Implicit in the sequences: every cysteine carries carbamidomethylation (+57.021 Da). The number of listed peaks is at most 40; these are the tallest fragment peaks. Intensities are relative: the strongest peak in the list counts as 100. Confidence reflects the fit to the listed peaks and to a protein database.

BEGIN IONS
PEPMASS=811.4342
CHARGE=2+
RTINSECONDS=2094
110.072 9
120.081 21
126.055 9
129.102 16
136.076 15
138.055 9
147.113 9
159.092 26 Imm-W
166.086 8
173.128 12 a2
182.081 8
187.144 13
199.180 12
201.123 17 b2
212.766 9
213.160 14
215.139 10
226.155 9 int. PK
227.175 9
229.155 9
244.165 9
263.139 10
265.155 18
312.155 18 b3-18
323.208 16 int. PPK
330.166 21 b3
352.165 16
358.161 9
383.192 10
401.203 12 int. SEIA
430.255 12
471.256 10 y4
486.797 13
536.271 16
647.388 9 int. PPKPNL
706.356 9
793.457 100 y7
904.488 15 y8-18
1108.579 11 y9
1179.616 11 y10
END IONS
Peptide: LSEIAWEPPKPNLQ (confidence 90%)
Mods: none; Molecular formula: C75H116N18O22; Calculated mass: 1620.8512 Da; Error: +1.7 ppm; Matched intensity: 49%; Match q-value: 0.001

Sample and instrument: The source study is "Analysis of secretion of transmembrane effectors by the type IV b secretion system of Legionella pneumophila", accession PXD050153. Species sampled: Legionella pneumophila. Protease: trypsin. Tandem mass spectra were obtained on Q Exactive by means of HCD fragmentation.